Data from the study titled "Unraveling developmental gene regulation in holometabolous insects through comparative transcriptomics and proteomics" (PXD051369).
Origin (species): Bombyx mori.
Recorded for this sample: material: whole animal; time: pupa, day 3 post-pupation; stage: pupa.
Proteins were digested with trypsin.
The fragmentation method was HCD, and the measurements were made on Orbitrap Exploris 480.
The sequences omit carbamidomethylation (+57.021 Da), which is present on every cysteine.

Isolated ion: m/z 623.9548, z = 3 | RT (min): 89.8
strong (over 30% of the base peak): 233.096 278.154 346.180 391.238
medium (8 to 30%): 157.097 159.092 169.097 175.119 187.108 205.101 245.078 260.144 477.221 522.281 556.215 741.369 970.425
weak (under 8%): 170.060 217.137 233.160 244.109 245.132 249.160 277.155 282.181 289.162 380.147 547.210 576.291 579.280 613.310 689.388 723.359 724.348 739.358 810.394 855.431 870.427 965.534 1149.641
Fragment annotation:
m/z 175.12: y1 +R
m/z 576.29: y4 +CQL
m/z 739.36: y5 +Y
m/z 810.39: y6 +A
m/z 970.43: y7 +C
m/z 187.11: a2
Leading candidate: DVEDLQSICAYCQLR - 90%
Elemental formula: C77H124N22O28S2
Monoisotopic mass: 1868.8397 Da
Error: +1.5 ppm
Share of listed intensity explained: 10%
Bonds covered: 5 of 14
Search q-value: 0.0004
Protein: tyrosinase (A0A8R2R5Q3)
Protein's organism: Bombyx mori